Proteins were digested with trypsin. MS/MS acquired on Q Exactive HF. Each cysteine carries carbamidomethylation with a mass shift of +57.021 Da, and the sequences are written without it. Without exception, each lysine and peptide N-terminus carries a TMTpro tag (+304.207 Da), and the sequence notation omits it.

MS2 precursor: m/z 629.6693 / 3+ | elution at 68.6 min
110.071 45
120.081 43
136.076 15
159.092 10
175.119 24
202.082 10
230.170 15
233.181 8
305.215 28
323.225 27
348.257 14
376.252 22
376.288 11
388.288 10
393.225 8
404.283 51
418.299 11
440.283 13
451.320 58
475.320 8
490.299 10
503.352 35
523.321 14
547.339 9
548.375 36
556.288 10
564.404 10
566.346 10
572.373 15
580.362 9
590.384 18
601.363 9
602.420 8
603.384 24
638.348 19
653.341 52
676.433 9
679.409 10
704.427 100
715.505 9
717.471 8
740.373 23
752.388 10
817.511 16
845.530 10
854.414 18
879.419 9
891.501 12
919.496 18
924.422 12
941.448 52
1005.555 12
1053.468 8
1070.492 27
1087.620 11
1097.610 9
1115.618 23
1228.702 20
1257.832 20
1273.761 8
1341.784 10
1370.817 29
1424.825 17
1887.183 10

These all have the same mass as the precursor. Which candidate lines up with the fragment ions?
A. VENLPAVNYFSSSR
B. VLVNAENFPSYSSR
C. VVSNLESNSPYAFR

The answer is C, VVSNLESNSPYAFR. b and y ions matched to peaks: 2 for A, 2 for B and 13 for C.

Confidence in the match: 99%
Fragment annotation:
  120.081 imm F
  136.076 imm Y
  175.119 y1
  202.082 SN internal
  305.215 tag ion
  376.288 a1
  393.225 y3
  404.283 b1
  503.352 b2
  556.288 y4
  572.373 b3-H2O
  590.384 b3
  653.341 y5
  676.433 a4
  704.427 b4
  740.373 y6
  817.511 b5
  854.414 y7
  924.422 y8-NH3
  941.448 y8
  1053.468 y9-NH3
  1070.492 y9